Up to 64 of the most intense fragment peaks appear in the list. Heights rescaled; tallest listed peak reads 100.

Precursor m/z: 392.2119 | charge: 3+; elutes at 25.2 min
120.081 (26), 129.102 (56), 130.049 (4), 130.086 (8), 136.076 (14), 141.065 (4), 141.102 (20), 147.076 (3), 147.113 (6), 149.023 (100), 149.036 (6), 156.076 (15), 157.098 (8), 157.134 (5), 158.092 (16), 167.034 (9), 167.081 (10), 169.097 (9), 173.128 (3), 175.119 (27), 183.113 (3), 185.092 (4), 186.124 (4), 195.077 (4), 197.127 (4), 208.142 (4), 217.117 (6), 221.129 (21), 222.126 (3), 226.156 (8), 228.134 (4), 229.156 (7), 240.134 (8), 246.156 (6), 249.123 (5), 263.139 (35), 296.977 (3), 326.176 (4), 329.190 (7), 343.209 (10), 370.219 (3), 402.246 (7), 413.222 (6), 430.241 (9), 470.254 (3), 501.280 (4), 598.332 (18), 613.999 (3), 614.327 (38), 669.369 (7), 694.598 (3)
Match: TFEKAPASPAR
Estimated confidence: almost certain, 99%
Formula: C52H83N15O16
Precursor mass error: -0.3 ppm
Cleavages seen: 8 of 10
Neutral mass: 1173.614 Da
Assigned peaks: F immonium = 120.081, y1-NH3 = 158.092, y1 = 175.119, a2 = 221.129, int(APA) = 240.134, y2 = 246.156, b2 = 249.123, y3 = 343.209, y4 = 430.241, y5 = 501.280, y6 = 598.332, y7 = 669.369

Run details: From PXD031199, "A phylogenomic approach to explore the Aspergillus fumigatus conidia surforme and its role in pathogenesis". Recorded for this sample: material: conidial surface peptides (trypsin shaving); medium: potato dextrose agar. Cleaved with trypsin. The data come from Q Exactive HF.